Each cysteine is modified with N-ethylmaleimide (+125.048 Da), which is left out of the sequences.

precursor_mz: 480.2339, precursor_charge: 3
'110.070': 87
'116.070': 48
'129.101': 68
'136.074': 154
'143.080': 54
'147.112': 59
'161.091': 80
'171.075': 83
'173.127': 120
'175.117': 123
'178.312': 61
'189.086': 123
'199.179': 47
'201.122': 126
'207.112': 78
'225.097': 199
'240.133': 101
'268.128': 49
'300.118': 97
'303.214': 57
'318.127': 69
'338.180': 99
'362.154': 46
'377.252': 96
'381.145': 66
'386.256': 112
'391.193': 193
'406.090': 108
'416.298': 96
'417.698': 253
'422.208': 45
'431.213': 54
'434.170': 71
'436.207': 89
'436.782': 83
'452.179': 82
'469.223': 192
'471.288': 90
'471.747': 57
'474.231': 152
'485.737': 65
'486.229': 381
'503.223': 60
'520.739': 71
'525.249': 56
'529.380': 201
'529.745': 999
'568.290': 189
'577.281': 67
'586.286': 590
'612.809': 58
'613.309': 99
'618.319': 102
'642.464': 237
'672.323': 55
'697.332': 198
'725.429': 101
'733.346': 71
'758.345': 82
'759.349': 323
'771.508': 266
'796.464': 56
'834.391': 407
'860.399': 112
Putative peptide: [-18.0106]-EGVLSHHEVMYR
Assignment confidence: likely
Peak labels:
'110.070': 87 "imm. H"
'116.070': 48 "unknown"
'129.101': 68 "unknown"
'136.074': 154 "imm. Y"
'143.080': 54 "unknown"
'147.112': 59 "unknown"
'161.091': 80 "unknown"
'171.075': 83 "unknown"
'173.127': 120 "internal LS-CO"
'175.117': 123 "y1"
'178.312': 61 "unknown"
'189.086': 123 "unknown"
'199.179': 47 "unknown"
'201.122': 126 "internal LS"
'207.112': 78 "unknown"
'225.097': 199 "internal SH"
'240.133': 101 "a3"
'268.128': 49 "b3"
'300.118': 97 "unknown"
'303.214': 57 "unknown"
'318.127': 69 "unknown"
'338.180': 99 "y2"
'362.154': 46 "internal SHH"
'377.252': 96 "unknown"
'381.145': 66 "unknown"
'386.256': 112 "unknown"
'391.193': 193 "y9(3+)"
'406.090': 108 "unknown"
'416.298': 96 "unknown"
'417.698': 253 "y6(2+)"
'422.208': 45 "unknown"
'431.213': 54 "unknown"
'434.170': 71 "unknown"
'436.207': 89 "b8(2+)"
'436.782': 83 "unknown"
'452.179': 82 "unknown"
'469.223': 192 "y3"
'471.288': 90 "unknown"
'471.747': 57 "unknown"
'474.231': 152 "parent-H2O(3+)"
'485.737': 65 "b9(2+)"
'486.229': 381 "y7(2+)"
'503.223': 60 "unknown"
'520.739': 71 "y8-H2O(2+)"
'525.249': 56 "unknown"
'529.380': 201 "unknown"
'529.745': 999 "y8(2+)"
'568.290': 189 "y4"
'577.281': 67 "y9-H2O(2+)"
'586.286': 590 "y9(2+)"
'612.809': 58 "unknown"
'613.309': 99 "unknown"
'618.319': 102 "unknown"
'642.464': 237 "unknown"
'672.323': 55 "unknown"
'697.332': 198 "y5"
'725.429': 101 "unknown"
'733.346': 71 "unknown"
'758.345': 82 "unknown"
'759.349': 323 "unknown"
'771.508': 266 "unknown"
'796.464': 56 "unknown"
'834.391': 407 "y6"
'860.399': 112 "unknown"

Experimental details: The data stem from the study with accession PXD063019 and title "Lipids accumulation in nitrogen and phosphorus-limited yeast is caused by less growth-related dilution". The study covers Yarrowia lipolytica and Rhodotorula toruloides. Conditions of this sample: strain: IFO0880; material: cells; method: label-free data-dependent acquisition, Orbitrap Fusion Lumos. Protein cleavage by trypsin. Method used for fragmentation: HCD.